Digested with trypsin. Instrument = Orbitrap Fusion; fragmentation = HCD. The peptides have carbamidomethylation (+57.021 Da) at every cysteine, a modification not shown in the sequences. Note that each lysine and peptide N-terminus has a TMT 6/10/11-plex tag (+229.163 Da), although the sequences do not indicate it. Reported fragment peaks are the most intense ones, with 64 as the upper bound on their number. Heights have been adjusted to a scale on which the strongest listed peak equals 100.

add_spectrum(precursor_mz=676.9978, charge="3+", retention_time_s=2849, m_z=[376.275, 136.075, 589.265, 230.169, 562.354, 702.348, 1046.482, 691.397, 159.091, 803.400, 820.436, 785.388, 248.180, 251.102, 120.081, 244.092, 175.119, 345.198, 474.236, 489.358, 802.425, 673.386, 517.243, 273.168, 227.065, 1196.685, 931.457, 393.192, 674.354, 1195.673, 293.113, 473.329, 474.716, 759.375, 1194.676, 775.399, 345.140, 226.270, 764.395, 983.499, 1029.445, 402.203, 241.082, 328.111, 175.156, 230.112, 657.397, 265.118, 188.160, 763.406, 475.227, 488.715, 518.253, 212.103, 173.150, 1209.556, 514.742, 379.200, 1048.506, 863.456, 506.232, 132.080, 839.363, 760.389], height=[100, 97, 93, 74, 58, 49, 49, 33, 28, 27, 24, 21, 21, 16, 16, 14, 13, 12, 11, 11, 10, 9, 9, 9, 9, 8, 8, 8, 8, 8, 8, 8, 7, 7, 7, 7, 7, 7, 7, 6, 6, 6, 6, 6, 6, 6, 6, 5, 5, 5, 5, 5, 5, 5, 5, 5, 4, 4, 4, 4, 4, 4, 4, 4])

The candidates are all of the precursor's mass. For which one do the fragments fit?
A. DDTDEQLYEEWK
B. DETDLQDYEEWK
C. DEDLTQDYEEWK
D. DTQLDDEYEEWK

C, which is DEDLTQDYEEWK. b and y ions matched to peaks: 9 for A, 11 for B, 13 for C and 9 for D.

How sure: very high
Fragment assignments: Y immonium (136.075); W immonium (159.091); internal TQ-H2O (212.103); internal TQ (230.112); whole tag (230.169); internal QD (244.092); internal YE-CO (265.118); y2-NH3++ (273.168); internal YE (293.113); internal TQD (345.140); b1+ (345.198); y1+ (376.275); b2+ (474.236); y2+ (562.354); b3+ (589.265); y3-H2O+ (673.386); a4+ (674.354); y3+ (691.397); b4+ (702.348); a5+ (775.399); b5-H2O+ (785.388); y4-H2O+ (802.425); b5+ (803.400); y4+ (820.436); b6+ (931.457); y5+ (983.499); b7-NH3+ (1029.445); b7+ (1046.482); b8+ (1209.556)